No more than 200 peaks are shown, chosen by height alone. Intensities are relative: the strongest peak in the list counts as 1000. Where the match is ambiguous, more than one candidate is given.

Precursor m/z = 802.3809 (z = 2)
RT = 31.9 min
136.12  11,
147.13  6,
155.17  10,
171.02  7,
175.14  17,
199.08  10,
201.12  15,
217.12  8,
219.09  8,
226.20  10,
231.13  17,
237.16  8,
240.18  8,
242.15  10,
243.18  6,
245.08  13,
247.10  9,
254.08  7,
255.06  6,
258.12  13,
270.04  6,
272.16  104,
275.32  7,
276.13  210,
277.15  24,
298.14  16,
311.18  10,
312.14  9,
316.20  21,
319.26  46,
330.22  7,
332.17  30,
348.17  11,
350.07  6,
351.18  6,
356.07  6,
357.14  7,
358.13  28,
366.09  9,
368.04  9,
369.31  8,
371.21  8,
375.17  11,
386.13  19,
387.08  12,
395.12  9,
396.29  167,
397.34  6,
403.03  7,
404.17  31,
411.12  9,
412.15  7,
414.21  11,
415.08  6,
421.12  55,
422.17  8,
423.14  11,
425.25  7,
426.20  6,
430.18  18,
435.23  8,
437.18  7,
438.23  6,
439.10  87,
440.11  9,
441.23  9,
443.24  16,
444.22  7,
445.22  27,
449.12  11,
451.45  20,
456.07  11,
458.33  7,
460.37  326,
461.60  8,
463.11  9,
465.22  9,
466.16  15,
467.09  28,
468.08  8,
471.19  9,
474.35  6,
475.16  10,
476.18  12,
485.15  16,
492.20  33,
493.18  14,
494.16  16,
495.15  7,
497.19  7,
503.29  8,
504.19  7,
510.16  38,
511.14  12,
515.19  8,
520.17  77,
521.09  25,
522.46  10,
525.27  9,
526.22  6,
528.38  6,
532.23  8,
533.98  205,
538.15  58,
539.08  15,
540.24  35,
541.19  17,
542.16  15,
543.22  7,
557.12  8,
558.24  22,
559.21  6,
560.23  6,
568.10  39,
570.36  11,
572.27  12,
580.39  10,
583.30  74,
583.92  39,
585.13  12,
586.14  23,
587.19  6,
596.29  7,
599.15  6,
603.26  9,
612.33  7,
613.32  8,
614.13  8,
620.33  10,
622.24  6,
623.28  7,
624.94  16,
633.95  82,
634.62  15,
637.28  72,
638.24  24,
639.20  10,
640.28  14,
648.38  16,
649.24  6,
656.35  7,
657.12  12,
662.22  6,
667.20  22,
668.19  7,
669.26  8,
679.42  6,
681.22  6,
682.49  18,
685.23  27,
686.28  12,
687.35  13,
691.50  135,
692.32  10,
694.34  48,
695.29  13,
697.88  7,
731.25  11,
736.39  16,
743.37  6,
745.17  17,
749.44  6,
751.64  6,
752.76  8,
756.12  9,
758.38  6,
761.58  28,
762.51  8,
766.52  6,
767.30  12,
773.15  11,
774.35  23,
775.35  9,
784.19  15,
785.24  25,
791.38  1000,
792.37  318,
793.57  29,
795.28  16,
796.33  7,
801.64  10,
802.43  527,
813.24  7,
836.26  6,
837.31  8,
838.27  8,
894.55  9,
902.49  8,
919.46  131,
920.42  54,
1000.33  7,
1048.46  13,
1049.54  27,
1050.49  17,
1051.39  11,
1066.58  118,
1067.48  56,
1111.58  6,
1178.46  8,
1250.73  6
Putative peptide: AC(+47.98)DTVFKPGPPGNPR (confidence 90%)
Modified residues: trioxidation on C2
Formula: C68H106N20O23S
Calculated mass: 1602.7460 Da
Bonds covered: 10 of 14
Source protein: Titin (TTN, Q8WZ42)
Residues: 22676-22690
Species: Homo sapiens
Observed mass: 1602.747 Da
Order not fixed by the main ion series: A1-C2, P11-N13, P14-R15
Fragment ions:
  272.16 y2
  396.29 y8^2
  421.12 b4-H2O
  422.17 b4-H2O 13C
  439.10 b4
  440.11 b4 13C
  460.37 y9^2
  510.16 a5
  520.17 b5-H2O
  533.98 y10^2
  538.15 b5
  539.08 b5 13C
  540.24 y5
  583.30 y11^2
  633.95 y12^2
  637.28 y6
  638.24 y6 13C
  667.20 b6-H2O
  668.19 b6-H2O 13C
  685.23 b6
  686.28 b6 13C
  691.50 y13^2
  694.34 y7
  695.29 y7 13C
  774.35 y8-NH3
  775.35 y8-NH3 13C
  785.24 a7
  791.38 y8
  792.37 y8 13C
  919.46 y9
  920.42 y9 13C
  1049.54 y10-NH3
  1050.49 y10-NH3 13C
  1066.58 y10
  1067.48 y10 13C

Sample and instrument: The sample material stems from Homo sapiens. Experimental condition: material: skeletal muscle biopsy; clinical group: healthy (no neuromuscular disorder); extract: whole tissue protein lysate, tryptic digest. For digestion, trypsin was used. Spectra were acquired by HCD fragmentation; the instrument was Orbitrap Fusion Lumos. Low-resolution MS/MS; allow 0.5 m/z on fragment masses.